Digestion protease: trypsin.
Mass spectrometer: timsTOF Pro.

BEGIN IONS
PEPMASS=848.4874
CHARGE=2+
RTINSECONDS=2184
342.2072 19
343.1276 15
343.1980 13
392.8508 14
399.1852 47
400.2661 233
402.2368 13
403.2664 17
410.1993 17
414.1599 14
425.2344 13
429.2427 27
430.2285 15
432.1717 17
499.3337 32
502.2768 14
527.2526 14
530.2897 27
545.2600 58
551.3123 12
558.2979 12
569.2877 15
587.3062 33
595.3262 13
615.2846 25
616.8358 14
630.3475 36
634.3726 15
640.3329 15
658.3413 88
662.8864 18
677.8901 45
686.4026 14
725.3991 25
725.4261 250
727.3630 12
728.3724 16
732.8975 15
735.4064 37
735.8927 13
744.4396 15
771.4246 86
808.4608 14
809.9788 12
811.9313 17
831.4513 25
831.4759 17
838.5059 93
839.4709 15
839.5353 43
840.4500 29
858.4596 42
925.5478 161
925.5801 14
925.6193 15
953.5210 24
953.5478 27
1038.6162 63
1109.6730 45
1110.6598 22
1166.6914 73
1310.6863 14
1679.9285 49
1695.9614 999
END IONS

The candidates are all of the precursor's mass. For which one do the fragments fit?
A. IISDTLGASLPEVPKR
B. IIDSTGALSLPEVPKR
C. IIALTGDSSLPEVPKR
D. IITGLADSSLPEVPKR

B fits best. How many b and y ions does each candidate match? 12 for A, 18 for B, 8 for C and 8 for D.

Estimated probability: 99%
Fragment assignments:
342.2072 b3
343.1980 internal TGAL
400.2661 y3
429.2427 b4
499.3337 y4
530.2897 b5
569.2877 b6-H2O
587.3062 b6
630.3475 a7
634.3726 y12(2+)
640.3329 b7-H2O
658.3413 b7
677.8901 y13(2+)
725.4261 y6
735.4064 y14(2+)
771.4246 b8
838.5059 y7
839.4709 precursor-H2O(2+)
840.4500 b9-H2O
858.4596 b9
925.5478 y8
953.5210 b10-H2O
1038.6162 y9
1109.6730 y10
1166.6914 y11
1695.9614 precursor